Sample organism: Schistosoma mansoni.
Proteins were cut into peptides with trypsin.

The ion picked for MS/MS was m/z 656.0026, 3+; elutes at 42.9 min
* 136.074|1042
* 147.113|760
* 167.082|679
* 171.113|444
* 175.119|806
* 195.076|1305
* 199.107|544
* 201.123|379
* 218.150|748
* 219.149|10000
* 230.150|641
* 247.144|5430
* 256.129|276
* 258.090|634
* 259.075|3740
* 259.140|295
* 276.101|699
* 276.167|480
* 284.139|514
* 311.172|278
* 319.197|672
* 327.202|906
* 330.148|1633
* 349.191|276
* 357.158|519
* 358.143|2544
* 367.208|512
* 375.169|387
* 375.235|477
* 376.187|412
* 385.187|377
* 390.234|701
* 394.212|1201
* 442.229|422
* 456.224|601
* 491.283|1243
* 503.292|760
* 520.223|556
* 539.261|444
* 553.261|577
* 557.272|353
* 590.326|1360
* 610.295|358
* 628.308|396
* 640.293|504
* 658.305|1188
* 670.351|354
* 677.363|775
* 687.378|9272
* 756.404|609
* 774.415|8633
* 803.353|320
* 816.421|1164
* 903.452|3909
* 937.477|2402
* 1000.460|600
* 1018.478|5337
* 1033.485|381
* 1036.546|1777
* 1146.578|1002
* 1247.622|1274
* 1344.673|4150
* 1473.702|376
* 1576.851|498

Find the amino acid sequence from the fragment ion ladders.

The neutral mass calculated from the precursor m/z 656.0026 and charge 3+ is 1964.986 Da.

y ladder from the C-terminus, baseline water + proton = 19.018:
y1 175.119: +156.101 = R
y2 276.167: +101.048 = T
y3 375.235: +99.068 = V
y4 503.292: +128.057 = Q
y5 590.326: +87.034 = S
y6 687.378: +97.052 = P
y7 816.421: +129.043 = E
y8 903.452: +87.031 = S
y9 1018.478: +115.026 = D
y10 1146.578: +128.100 = K
y11 1247.622: +101.044 = T
y12 1344.673: +97.051 = P
From the last y ion to the intact peptide (MH+): 621.32 = residues not identified by this step

The b ions, taken from the N-terminus, build up from a proton (1.007):
b2 247.144: +246.137 = a mass that would fit F + V
b3 394.212: +147.068 = F

Between the cleavages of b 394.212 and y 1344.673, by the precursor mass: 228.12 = a mass that would fit D + L/I, or E + V

Sequence with mass gaps: (246.137 Da)F(228.12 Da)PTKDSEPSQVTR.

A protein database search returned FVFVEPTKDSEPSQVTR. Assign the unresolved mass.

- FV: calculated 246.137, observed 246.137
- VE: calculated 228.111, observed 228.12
The peptide's calculated mass is 1964.984 Da.

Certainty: firm
Annotation: {"y1": 175.119, "y2": 276.167, "y3": 375.235, "y4": 503.292, "y5": 590.326, "y6": 687.378, "y7": 816.421, "y8": 903.452, "y9": 1018.478, "y10": 1146.578, "y11": 1247.622, "y12": 1344.673, "b2": 247.144, "b3": 394.212, "y2-NH3": 259.140, "y6-NH3": 670.351, "a2": 219.149, "PT-CO internal": 171.113, "PT internal": 199.107, "VT internal": 201.123, "TK internal": 230.150, "PTK internal": 327.202, "FVE internal": 376.187, "PTKD internal": 442.229, "PTKDSE internal": 658.305}